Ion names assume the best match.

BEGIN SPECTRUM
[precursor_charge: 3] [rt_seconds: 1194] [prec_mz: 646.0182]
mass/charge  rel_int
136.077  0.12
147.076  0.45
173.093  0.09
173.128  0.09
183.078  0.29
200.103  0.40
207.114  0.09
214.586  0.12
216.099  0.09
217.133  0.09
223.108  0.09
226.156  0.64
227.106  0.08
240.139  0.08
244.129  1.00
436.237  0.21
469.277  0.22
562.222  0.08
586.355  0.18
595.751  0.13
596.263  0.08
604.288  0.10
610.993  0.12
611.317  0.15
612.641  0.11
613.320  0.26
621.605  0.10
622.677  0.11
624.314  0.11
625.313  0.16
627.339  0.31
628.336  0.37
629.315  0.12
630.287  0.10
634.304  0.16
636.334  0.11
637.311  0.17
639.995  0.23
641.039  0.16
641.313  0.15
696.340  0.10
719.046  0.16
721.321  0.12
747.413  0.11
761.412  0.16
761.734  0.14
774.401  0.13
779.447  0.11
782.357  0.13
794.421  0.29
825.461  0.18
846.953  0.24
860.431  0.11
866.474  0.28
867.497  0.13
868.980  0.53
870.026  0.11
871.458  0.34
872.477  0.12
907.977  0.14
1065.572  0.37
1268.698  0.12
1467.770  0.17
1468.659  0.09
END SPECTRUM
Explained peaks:
147.076 → y1
183.078 → b2-NH3
200.103 → b2
216.099 → int QS
226.156 → int PK
227.106 → y2-NH3
244.129 → y2
436.237 → y8++
469.277 → y4
627.339 → y6
774.401 → y7
825.461 → y16++
846.953 → b17++
868.980 → y17++
871.458 → y8
1065.572 → b11
1467.770 → b15
Peptide matches:
- AQSGPVRSGPKPFSAPKPQ	high
Modified residues: none
Elemental formula: C86H138N26O25
Error: +0.1 ppm
Bond coverage: 8 of 18
Source protein: Adenylyl cyclase-associated protein 1 (CAP1, Q01518)
Residues: 288-306
Taxon: Homo sapiens
Precursor neutral mass: 1935.033 Da

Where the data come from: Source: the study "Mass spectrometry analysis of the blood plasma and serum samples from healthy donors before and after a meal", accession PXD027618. Origin (species): Homo sapiens. The workflow contained no protease digestion step. Note that the instrument was Q Exactive HF.